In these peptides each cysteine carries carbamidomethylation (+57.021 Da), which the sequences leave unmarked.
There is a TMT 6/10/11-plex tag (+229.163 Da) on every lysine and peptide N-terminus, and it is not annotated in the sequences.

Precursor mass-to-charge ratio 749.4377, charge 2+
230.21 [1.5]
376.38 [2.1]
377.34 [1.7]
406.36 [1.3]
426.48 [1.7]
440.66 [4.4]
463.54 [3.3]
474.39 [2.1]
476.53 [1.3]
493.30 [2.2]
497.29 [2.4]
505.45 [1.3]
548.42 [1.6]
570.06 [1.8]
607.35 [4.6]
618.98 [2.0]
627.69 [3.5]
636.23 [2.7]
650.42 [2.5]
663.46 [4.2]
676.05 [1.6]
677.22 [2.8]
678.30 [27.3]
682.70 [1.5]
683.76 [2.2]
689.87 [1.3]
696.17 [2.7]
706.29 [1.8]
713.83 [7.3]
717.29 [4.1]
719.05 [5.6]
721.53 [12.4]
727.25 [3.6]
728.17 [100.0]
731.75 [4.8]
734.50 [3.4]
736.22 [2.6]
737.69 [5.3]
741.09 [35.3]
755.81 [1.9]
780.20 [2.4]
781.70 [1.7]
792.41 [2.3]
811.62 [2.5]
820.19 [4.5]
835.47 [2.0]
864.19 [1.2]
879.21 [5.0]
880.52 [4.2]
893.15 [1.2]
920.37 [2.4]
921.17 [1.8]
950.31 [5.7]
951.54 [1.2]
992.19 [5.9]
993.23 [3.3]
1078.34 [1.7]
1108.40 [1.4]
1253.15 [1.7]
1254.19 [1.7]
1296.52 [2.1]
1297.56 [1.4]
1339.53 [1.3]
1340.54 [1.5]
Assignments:
- 741.09: precursor-NH3++
- 678.30: b4
- 992.19: y7
- 719.05: y4
- 879.21: a6
- 820.19: y5
- 993.23: y7 M+1
Candidates: {"YLTATQNTK": 0.90}
PTMs: only the fixed ones; Elemental formula: C61[13C]8H114N14[15N]2O20; Monoisotopic mass: 1496.8604 Da; Mass error: +0.3 ppm; Cleavages seen: 3 of 8; Organism: Homo sapiens; Measured neutral mass: 1496.861 Da; Order not shown by the fragments: Y1-L2, T3-A4, Q6-K9

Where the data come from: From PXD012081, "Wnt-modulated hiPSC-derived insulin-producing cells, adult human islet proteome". Material from Homo sapiens was analysed. Protein digestion was performed with trypsin. The peptide ions were fragmented by CID; the mass spectrometer was Orbitrap Fusion. Expect fragment mass errors of up to 0.5 m/z.